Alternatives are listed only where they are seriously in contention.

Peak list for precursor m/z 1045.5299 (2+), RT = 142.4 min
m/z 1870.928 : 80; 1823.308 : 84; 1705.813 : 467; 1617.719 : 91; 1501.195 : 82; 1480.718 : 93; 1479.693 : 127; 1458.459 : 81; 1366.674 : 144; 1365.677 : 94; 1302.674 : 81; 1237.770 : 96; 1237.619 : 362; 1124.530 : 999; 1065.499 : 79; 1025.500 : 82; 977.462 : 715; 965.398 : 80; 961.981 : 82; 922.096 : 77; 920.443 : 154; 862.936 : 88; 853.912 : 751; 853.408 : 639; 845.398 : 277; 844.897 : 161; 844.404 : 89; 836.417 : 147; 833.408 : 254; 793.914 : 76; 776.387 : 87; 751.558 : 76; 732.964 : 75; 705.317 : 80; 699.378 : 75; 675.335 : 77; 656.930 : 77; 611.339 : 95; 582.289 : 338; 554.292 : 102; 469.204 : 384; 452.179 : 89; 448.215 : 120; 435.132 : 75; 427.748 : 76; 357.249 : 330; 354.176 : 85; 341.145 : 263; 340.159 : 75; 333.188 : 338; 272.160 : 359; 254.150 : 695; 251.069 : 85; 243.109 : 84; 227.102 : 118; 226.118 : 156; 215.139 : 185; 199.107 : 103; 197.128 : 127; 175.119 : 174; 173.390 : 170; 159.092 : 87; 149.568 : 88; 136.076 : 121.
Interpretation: LTGLPENQIFGSGTNLDSAR, near certain, 99%
Formula: C89H144N26O32
Monoisotopic mass: 2089.0440 Da
Mass error: +0.6 ppm
Matched intensity: 73%
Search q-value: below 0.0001
Observed mass: 2089.045 Da
Matched peaks: 175.119 y1, 333.188 y3, 448.215 y4, 675.335 y6, 776.387 y7, 833.408 y8, 920.443 y9, 977.462 y10, 1124.530 y11, 1237.619 y12, 1365.677 y13, 1705.813 y16, 853.408 y16++, 215.139 b2, 272.160 b3, 611.339 b6, 844.404 y16-H2O++, 844.897 y16-NH3++, 197.128 b2-H2O, 254.150 b3-H2O, 836.417 b8-NH3, 199.107 PE-CO internal, 227.102 PE internal, 243.109 NQ internal, 341.145 PEN internal, 469.204 PENQ internal, 582.289 PENQI internal, 845.398 y16-NH3++ isotope, 853.912 y16++ isotope, 1366.674 y13 isotope

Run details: Experimental condition: organism: human gut microbiota; material: fecal microbes (stool). Protease: trypsin. The fragmentation method was HCD, and the measurements were made on Orbitrap Fusion.